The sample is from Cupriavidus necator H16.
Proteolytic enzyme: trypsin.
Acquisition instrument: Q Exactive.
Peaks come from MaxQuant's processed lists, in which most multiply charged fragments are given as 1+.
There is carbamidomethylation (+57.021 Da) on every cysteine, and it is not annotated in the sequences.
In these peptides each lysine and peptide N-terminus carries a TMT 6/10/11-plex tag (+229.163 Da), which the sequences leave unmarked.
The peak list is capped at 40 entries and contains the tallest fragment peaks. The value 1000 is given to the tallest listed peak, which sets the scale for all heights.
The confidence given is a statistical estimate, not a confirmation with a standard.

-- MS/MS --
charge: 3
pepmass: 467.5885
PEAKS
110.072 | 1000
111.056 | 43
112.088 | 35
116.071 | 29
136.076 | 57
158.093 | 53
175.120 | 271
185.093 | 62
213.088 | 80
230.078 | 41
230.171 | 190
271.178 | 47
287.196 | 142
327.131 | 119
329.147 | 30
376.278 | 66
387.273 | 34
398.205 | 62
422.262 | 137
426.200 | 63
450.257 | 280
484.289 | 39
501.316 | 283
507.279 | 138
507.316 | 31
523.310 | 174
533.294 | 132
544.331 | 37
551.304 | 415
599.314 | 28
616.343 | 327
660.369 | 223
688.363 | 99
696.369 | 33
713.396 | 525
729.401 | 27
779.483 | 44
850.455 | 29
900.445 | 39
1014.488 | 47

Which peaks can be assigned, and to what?
175.120 (y1 +R); 387.273 (y3 +VL); 501.316 (y4 +N); 616.343 (y5 +D); 713.396 (y6 +P); 850.455 (y7 +H); 287.196 (b1 +G); 450.257 (b2 +Y); 551.304 (b3 +T); 688.363 (b4 +H); 900.445 (b6 +PD); 1014.488 (b7 +N); 158.093 (y1-NH3); 271.178 (y2-NH3); 484.289 (y4-NH3); 599.314 (y5-NH3); 696.369 (y6-NH3); 533.294 (b3-H2O); 422.262 (a2); 523.310 (a3); 660.369 (a4); 185.093 (int(PD-CO)); 213.088 (int(PD)); 230.078 (int(DN)); 327.131 (int(PDN)); 329.147 (int(DNV)); 426.200 (int(PDNV)); 110.072 (Imm-H); 112.088 (Imm-R-NH3); 136.076 (Imm-Y); 230.171 (intact tag)

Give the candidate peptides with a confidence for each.
GYTHPDNVLR
Reliability: 99%

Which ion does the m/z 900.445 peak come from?
mz=900.445; ion=b6; description=the first 6 residues (GYTHPD), charge 1+

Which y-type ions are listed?
y1, y3, y4, y5, y6 and y7.

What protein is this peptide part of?
Fumarate hydratase class I (fumA, Q0K8Q6), residues 102 to 111.